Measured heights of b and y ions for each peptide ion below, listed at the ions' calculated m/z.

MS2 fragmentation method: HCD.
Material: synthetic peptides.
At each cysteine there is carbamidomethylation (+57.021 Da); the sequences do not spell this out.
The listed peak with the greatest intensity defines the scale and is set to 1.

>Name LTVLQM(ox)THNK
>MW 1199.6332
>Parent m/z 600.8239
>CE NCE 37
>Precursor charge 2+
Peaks
215.139[1.000] b2;
887.440[0.851] y7;
261.156[0.540] y2;
774.356[0.529] y6;
646.298[0.494] y5;
398.215[0.483] y3;
444.224[0.437] y7++;
499.262[0.379] y4;
147.113[0.368] y1;
986.509[0.368] y8;
314.207[0.230] b3;
493.758[0.103] y8++;
1087.556[0.103] y9;
387.682[0.092] y6++;
544.282[0.092] y9++;
427.292[0.034] b4

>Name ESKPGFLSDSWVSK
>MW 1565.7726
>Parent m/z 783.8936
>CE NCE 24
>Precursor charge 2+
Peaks
1222.610[1.000] y11;
675.856[0.290] y12++;
719.372[0.200] y13++;
234.145[0.160] y2;
606.325[0.140] y5;
345.177[0.120] b3;
611.809[0.120] y11++;
921.468[0.100] y8;
961.463[0.090] b9;
808.384[0.080] y7;
1333.642[0.080] b12;
1125.557[0.070] y10;
333.213[0.040] y3;
147.113[0.030] y1;
646.320[0.030] b6;
667.325[0.030] b12++;
721.352[0.030] y6;
1068.536[0.030] y9;
759.404[0.020] b7;
1234.574[0.010] b11

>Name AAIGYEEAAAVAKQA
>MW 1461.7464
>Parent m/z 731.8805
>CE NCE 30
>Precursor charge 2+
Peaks
417.246[1.000] y4;
1207.595[0.989] y12;
346.208[0.867] y3;
313.187[0.811] b4;
218.114[0.733] y2;
987.511[0.589] y10;
658.388[0.544] y7;
587.351[0.422] y6;
858.468[0.422] y9;
1150.574[0.411] y11;
256.166[0.378] b3;
729.425[0.378] y8;
516.314[0.333] y5;
805.373[0.333] b8;
947.447[0.333] b10;
876.410[0.311] b9;
143.081[0.300] b2;
734.336[0.256] b7;
476.250[0.144] b5;
605.293[0.144] b6;
1320.679[0.144] y13;
660.843[0.122] y13++;
687.357[0.089] b14++

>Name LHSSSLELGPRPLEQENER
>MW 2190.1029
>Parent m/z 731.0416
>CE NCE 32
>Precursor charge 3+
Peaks
970.987[1.000] y17++;
251.150[0.380] b2;
927.471[0.250] y16++;
719.376[0.160] y12++;
175.119[0.050] y1;
883.955[0.050] y15++;
338.182[0.040] b3;
662.834[0.030] y11++;
675.306[0.030] y5;
783.897[0.030] y13++;
1014.485[0.030] y8;
1039.517[0.030] y18++;
418.204[0.020] y3;
840.439[0.020] y14++;
917.432[0.010] y7

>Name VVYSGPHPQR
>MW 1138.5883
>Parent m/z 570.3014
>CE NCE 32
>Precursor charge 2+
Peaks
941.459[1.000] y8;
471.233[0.930] y8++;
778.395[0.520] y7;
199.144[0.430] b2;
400.230[0.410] y3;
691.363[0.300] y6;
520.767[0.260] y9++;
634.342[0.220] y5;
389.701[0.210] y7++;
346.185[0.160] y6++;
740.373[0.090] b7;
175.119[0.070] y1;
317.675[0.060] y5++;
362.207[0.060] b3;
1040.527[0.060] y9;
537.289[0.040] y4;
449.239[0.020] b4;
965.484[0.020] b9

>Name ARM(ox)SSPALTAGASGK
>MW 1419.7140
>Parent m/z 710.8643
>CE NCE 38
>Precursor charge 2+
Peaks
291.166[1.000] y3;
204.134[0.790] y2;
419.225[0.480] y5;
147.113[0.410] y1;
490.262[0.320] y6;
717.335[0.300] b7;
362.203[0.270] y4;
591.310[0.260] y7;
830.419[0.250] b8;
466.237[0.240] b9++;
872.484[0.180] y10;
549.245[0.100] b5;
931.467[0.100] b9;
959.516[0.100] y11;
228.146[0.090] b2;
530.266[0.090] b11++;
1059.525[0.090] b11;
415.713[0.080] b8++;
704.394[0.080] y8;
1130.562[0.080] b12;
359.171[0.050] b7++;
501.755[0.030] b10++;
1002.504[0.030] b10;
1046.548[0.030] y12;
1217.594[0.020] b13

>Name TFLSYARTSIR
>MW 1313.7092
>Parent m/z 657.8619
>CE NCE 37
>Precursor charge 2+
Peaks
249.123[1.000] b2;
175.119[0.915] y1;
362.207[0.149] b3;
476.283[0.149] y4;
607.338[0.149] y10++;
1027.521[0.106] b9;
1140.605[0.106] b10;
433.746[0.085] y7++;
533.804[0.085] y9++;
839.441[0.085] b7;
288.203[0.043] y2;
352.214[0.043] y6++;
375.235[0.043] y3;
449.239[0.043] b4;
477.262[0.043] y8++;
866.484[0.043] y7;
953.516[0.043] y8;
1066.600[0.021] y9

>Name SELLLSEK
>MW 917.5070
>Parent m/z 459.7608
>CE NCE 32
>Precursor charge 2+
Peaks
217.082[1.000] b2;
702.440[0.810] y6;
363.187[0.540] y3;
476.271[0.540] y4;
589.356[0.520] y5;
330.166[0.250] b3;
147.113[0.170] y1;
276.155[0.130] y2;
443.250[0.060] b4;
831.482[0.040] y7;
556.334[0.020] b5;
295.181[0.010] y5++